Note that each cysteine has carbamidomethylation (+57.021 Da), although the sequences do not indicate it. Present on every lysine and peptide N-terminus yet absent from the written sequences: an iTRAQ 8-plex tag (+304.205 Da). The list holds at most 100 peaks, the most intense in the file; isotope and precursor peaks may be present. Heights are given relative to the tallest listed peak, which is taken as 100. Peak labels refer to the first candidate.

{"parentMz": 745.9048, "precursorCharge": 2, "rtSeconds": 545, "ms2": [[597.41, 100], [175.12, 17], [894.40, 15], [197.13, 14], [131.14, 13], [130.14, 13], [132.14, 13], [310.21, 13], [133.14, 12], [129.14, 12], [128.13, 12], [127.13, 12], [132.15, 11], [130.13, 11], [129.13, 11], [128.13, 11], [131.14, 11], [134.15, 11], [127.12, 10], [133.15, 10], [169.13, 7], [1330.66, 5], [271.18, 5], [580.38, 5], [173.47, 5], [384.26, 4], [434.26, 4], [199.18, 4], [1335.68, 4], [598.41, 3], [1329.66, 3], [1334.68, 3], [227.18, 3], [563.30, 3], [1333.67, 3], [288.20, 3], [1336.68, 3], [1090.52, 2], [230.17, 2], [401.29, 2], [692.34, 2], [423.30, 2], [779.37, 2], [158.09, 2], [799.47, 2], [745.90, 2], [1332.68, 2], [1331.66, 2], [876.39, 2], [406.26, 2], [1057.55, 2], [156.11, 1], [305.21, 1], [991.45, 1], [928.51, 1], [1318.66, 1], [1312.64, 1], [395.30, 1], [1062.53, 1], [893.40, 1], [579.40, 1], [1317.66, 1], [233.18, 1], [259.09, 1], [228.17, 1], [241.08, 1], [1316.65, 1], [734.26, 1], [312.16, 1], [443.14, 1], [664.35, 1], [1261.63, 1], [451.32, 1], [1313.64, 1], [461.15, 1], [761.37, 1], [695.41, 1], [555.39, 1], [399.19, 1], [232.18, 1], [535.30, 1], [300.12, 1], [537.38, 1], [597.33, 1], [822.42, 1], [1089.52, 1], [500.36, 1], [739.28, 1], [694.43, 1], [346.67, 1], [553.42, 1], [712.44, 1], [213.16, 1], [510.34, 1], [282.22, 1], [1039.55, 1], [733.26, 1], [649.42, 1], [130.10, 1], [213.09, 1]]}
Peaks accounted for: 597.41 [y5], 175.12 [y1], 894.40 [b5], 197.13 [PV internal], 310.21 [PVI internal], 169.13 [PV-CO internal], 271.18 [y2-NH3], 580.38 [y5-NH3], 384.26 [y3-NH3], 434.26 [b1], 199.18 [II-CO internal], 598.41 [y5 13C], 227.18 [II internal], 563.30 [b2], 288.20 [y2], 1090.52 [b7], 401.29 [y3], 692.34 [b3], 423.30 [PVII internal], 779.37 [b4], 158.09 [y1-NH3], 799.47 [y7], 745.90 [precursor++], 876.39 [b5-H2O], 406.26 [a1], 1057.55 [y9], 305.21 [cleaved tag], 991.45 [b6], 928.51 [y8], 1062.53 [a7], 259.09 [EE internal], 241.08 [EE-H2O internal], 312.16 [DPV internal], 664.35 [a3], 461.15 [EESD internal], 761.37 [b4-H2O], 695.41 [y6-NH3], 399.19 [SDPV internal], 535.30 [a2], 300.12 [SDP internal], 500.36 [y4], 694.43 [y6-H2O], 712.44 [y6], 213.16 [VI internal], 1039.55 [y9-H2O], 213.09 [DP internal]
Peptide call: EEESDPVIIR [very strong, 99%]
Mods: only the fixed ones | Calculated mass: 1489.7931 Da | Explained intensity: 51% | Species: Saccharomyces cerevisiae | Observed mass: 1489.795 Da | Order not shown by the fragments: none

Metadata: The sample comes from Saccharomyces cerevisiae. Yeast digests labelled with TMTpro following the SL-TMT protocol; analysed on Orbitrap Fusion/Fusion Lumos by real-time search SPS-MS3 or high-resolution MS2. The proteins had been digested by trypsin. Frag. method: HCD.